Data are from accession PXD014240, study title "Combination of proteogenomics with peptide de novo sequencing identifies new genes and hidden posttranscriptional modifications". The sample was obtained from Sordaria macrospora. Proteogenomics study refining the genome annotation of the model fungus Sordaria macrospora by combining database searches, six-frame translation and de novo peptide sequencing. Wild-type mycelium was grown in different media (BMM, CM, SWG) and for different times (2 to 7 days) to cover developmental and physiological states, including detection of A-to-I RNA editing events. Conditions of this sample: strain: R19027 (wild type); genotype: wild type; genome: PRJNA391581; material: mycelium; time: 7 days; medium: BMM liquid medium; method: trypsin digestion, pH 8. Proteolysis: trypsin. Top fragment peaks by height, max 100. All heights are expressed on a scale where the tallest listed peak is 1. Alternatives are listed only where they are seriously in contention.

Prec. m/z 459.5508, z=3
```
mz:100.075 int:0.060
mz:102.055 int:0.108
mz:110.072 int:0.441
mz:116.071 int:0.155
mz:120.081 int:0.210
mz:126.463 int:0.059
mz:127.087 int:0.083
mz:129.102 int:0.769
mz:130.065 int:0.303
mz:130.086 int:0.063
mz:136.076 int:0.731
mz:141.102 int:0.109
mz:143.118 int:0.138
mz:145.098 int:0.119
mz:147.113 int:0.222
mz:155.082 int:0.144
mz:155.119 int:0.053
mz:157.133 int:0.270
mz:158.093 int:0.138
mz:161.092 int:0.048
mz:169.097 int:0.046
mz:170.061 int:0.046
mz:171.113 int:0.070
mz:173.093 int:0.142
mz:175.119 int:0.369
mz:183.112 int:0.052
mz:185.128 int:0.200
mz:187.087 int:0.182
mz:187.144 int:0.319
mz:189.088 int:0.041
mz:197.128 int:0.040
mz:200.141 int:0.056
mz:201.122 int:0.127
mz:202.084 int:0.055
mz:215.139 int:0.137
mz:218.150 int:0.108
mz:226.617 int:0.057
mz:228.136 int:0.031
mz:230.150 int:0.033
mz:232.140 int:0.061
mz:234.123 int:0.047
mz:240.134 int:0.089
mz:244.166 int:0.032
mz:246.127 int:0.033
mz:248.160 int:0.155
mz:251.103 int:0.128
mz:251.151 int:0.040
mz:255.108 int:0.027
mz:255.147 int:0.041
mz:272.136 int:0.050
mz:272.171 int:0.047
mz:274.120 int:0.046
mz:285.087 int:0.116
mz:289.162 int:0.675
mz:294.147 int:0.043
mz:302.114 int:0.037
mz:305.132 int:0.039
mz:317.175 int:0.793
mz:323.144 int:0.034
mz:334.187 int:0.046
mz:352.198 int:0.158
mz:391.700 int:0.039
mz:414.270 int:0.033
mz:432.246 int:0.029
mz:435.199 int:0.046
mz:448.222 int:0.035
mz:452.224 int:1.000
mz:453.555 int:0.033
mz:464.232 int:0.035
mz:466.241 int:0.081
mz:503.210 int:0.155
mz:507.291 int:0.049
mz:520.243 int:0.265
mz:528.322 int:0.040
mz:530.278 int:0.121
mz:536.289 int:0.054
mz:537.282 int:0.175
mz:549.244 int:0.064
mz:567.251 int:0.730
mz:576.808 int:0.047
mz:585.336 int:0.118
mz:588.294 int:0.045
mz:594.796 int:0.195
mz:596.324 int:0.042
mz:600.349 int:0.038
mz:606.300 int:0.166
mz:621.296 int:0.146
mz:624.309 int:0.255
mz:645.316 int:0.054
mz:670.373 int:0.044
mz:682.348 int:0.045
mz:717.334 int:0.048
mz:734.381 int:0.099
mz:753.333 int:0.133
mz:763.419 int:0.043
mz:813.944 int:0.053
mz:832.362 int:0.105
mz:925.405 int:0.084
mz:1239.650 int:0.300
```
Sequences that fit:
1. TIHNASWDYGGR	99%
Intensity explained: 43% | Bond coverage: 10 of 11 | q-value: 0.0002 | Protein: TauD/TfdA-like domain-containing protein (SMACR_12729, A0A8S8ZL79) | Location: 331-342 | Neutral mass: 1375.631 Da | Residues whose order the peaks leave open: T1-I2
Fragment assignments: 110.072 = imm. H | 136.076 = imm. Y | 158.093 = y1-17 | 175.119 = y1 | 187.144 = a2 | 197.128 = b2-18 | 215.139 = b2 | 226.617 = y4^2 | 232.140 = y2 | 251.151 = int. IH | 272.136 = y3-17 | 274.120 = int. SW | 289.162 = y3 | 302.114 = int. WD | 323.144 = int. HNA | 334.187 = b3-18 | 352.198 = b3 | 435.199 = y4-17 | 452.224 = y4 | 466.241 = b4 | 537.282 = b5 | 549.244 = y5-18 | 567.251 = y5 | 606.300 = b6-18 | 624.309 = b6 | 753.333 = y6 | 925.405 = b8